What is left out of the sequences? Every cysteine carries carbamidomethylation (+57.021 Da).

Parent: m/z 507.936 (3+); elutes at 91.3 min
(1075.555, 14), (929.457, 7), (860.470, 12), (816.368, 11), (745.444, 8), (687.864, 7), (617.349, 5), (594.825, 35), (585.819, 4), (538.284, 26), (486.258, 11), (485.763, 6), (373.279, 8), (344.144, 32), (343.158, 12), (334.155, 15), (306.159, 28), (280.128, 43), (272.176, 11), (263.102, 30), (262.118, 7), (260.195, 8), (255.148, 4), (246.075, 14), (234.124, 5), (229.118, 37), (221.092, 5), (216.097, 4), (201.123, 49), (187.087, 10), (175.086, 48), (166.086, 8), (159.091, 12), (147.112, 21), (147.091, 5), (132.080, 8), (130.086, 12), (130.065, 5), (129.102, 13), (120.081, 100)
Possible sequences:
- FWLSQDKEDLLK - 99%
Modifications: none
Calculated monoisotopic mass: 1520.7875 Da
Matched intensity: 62%
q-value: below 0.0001
Taxon: Bacillus atrophaeus
Neutral mass: 1520.786 Da
Ions assigned:
(1075.555, 14) = y9, (929.457, 7) = ?, (860.470, 12) = y7, (816.368, 11) = ?, (745.444, 8) = y6, (687.864, 7) = y11++, (617.349, 5) = y5, (594.825, 35) = y10++, (585.819, 4) = y10-H2O++, (538.284, 26) = y9++, (486.258, 11) = y8-NH3++, (485.763, 6) = y8-H2O++, (373.279, 8) = y3, (344.144, 32) = ?, (343.158, 12) = ?, (334.155, 15) = b2, (306.159, 28) = a2, (280.128, 43) = ?, (272.176, 11) = ?, (263.102, 30) = ?, (262.118, 7) = ?, (260.195, 8) = y2, (255.148, 4) = ?, (246.075, 14) = ?, (234.124, 5) = ?, (229.118, 37) = DL internal, (221.092, 5) = ?, (216.097, 4) = SQ internal, (201.123, 49) = LS internal, (187.087, 10) = ?, (175.086, 48) = ?, (166.086, 8) = ?, (159.091, 12) = imm W, (147.112, 21) = y1, (147.091, 5) = ?, (132.080, 8) = ?, (130.086, 12) = y1-NH3, (130.065, 5) = ?, (129.102, 13) = y1-H2O, (120.081, 100) = imm F

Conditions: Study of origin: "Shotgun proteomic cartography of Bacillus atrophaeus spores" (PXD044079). Source organism: Bacillus atrophaeus ATCC 9372. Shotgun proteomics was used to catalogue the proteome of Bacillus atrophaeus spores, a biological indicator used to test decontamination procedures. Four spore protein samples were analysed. Sample details: strain: ATCC 9372; material: spores; extract: SDS-PAGE single band, trypsin digest. The proteins had been digested by trypsin. Spectra were acquired on Q Exactive HF.